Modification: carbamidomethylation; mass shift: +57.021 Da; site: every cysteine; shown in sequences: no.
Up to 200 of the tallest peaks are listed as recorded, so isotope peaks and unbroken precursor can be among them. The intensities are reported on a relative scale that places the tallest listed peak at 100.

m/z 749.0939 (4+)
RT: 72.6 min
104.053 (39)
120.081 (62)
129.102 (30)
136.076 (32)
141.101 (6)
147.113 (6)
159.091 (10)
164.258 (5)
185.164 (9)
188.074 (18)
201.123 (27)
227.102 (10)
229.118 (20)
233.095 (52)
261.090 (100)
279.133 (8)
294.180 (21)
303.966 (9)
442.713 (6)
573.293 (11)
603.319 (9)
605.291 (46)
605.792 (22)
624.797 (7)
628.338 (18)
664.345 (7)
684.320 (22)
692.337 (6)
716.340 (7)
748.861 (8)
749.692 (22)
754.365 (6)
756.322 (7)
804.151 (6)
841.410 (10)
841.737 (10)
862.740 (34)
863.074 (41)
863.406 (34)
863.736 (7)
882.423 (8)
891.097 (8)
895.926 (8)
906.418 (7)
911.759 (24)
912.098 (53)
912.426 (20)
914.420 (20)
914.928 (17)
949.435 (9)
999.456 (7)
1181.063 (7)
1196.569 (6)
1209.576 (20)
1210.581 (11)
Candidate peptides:
#1 MEFPEQEKFPSSFAEPLDKGEM(+15.99)EFK, fairly high
Mods: oxidation on M22
Chemical formula: C135H197N29O44S2
Theoretical neutral mass: 2992.3511 Da
Bond coverage: 9 of 24
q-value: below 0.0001
Protein: Microtubule-associated protein 2 (Map2, P20357)
Location: 159-183
Taxon: Mus musculus
Measured neutral mass: 2992.346 Da
Order not fixed by the main ion series: M1-E2, P4-F9, P10-E15, P16-L17, G20-E23
What each peak is:
147.113 y1
294.180 y2
756.322 y6
442.713 y7 2+
999.456 y8
1209.576 y10
605.291 y10 2+
914.420 y16 2+
862.740 y22 3+
911.759 y23 3+
261.090 b2
129.102 y1-H2O
573.293 y10-CH4SO 2+
882.423 y16-CH4SO 2+
233.095 a2
201.123 internal-LD-CO
227.102 internal-PE
229.118 internal-LD
104.053 imm(M)
120.081 imm(F)
605.792 y10 2+ 13C
863.074 y22 3+ 13C
863.406 y22 3+ 13C2
863.736 y22 3+ 13C3
912.098 y23 3+ 13C
912.426 y23 3+ 13C2
914.928 y16 2+ 13C
1210.581 y10 13C

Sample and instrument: Species of origin: Mus musculus. Proteolytic enzyme: trypsin. Analysis was carried out on Q Exactive HF.